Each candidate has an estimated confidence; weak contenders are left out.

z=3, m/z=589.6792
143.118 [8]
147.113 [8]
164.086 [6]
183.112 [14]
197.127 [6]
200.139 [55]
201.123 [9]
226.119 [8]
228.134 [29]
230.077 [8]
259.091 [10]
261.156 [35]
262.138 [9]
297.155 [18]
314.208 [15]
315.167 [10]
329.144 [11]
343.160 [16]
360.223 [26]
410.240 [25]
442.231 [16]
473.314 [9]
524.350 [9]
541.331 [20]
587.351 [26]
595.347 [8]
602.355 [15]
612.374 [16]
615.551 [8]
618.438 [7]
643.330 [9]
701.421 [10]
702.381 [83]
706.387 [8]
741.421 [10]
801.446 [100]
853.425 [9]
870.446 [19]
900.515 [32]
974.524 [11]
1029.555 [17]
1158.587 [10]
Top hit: GIPVTLIVDSAVGAVIDK
How sure: probable
Mods: none
Chemical formula: C80H139N19O25
Theoretical neutral mass: 1766.0190 Da
Precursor mass error: -1.8 ppm
Intensity explained: 9%
Backbone bonds with an ion: 5 of 17
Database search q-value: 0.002
Species: Saccharomyces cerevisiae
Peaks accounted for: 143.118 a2; 147.113 y1; 262.138 y2; 602.355 y6; 701.421 y7; 741.421 y15-H2O++; 974.524 y10

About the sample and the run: organism=Saccharomyces cerevisiae. RNase I-digested lysates; anti-FLAG immunopurification of ribosomes; sucrose cushion pelleting; short SDS-PAGE, in-gel trypsin digestion; nanoLC C18 reversed-phase, 60 min gradient; data-dependent HCD MS/MS on Orbitrap Fusion Lumos or Q Exactive. Sample conditions: method: Orbitrap Fusion Lumos, C-terminal FLAG tag dataset. Protease for the digest: trypsin.